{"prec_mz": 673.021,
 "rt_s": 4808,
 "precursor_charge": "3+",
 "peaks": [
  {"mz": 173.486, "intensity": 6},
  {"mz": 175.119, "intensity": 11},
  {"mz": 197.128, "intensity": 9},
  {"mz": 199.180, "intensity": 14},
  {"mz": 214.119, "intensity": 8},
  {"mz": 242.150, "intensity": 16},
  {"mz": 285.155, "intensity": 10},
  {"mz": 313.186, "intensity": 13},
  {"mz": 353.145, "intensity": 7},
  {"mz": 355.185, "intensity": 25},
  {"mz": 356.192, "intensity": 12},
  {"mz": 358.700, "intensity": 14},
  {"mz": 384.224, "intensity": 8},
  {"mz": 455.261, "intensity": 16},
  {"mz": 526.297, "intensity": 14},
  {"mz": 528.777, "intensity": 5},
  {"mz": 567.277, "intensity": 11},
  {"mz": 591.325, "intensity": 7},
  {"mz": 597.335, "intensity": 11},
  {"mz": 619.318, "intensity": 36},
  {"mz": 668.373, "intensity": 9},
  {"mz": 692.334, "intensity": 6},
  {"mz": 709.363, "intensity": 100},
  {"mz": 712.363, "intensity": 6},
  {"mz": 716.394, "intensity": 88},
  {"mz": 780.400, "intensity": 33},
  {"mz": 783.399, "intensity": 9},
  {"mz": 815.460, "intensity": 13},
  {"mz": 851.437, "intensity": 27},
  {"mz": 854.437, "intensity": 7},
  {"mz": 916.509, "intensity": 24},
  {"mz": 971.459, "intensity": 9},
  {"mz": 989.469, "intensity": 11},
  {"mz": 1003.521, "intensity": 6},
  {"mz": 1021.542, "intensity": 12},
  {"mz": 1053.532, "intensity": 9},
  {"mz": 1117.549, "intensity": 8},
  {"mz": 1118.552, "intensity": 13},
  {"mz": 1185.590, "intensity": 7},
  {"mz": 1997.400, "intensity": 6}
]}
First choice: AAVAAAAAAAEQGLAAPPNPER (very high, 99%)
Mods: none | Molecular formula: C86H141N27O29 | Monoisotopic mass: 2016.0389 Da | Explained intensity: 50% | Backbone bonds with an ion: 13 of 21 | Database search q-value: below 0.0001 | Protein: Flagellar radial spoke protein 1 (RSP1, Q27YU0) | Position in protein: 407-428 | Organism: Chlamydomonas reinhardtii | Neutral mass: 2016.041 Da | Order not shown by the fragments: A1-V3, A10-Q12, P17-E21
Assigned peaks: 175.119 = y1 | 214.119 = internal-AAA | 242.150 = b3 | 285.155 = internal-AAAA | 313.186 = b4 | 355.185 = y6²⁺ | 384.224 = b5 | 455.261 = b6 | 526.297 = b7 | 597.335 = b8 | 668.373 = b9 | 692.334 = y6-NH3 | 709.363 = y6 | 780.400 = y7 | 851.437 = y8 | 1021.542 = y10 | 1053.532 = b13
Another precursor seems to contribute: HVEPGVPDGTLTVPTTIER (3+, m/z 673.36): 619.318 = b6 | 716.394 = y6 | 815.460 = y7 | 916.509 = y8 | 989.469 = b10

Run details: The sample originates from Chlamydomonas reinhardtii. Sample details: material: soluble secretome of mating gametes; extract: SDS-PAGE gel slice, tryptic digest. Enzymatic digestion was performed using trypsin. Instrument used: Orbitrap Fusion.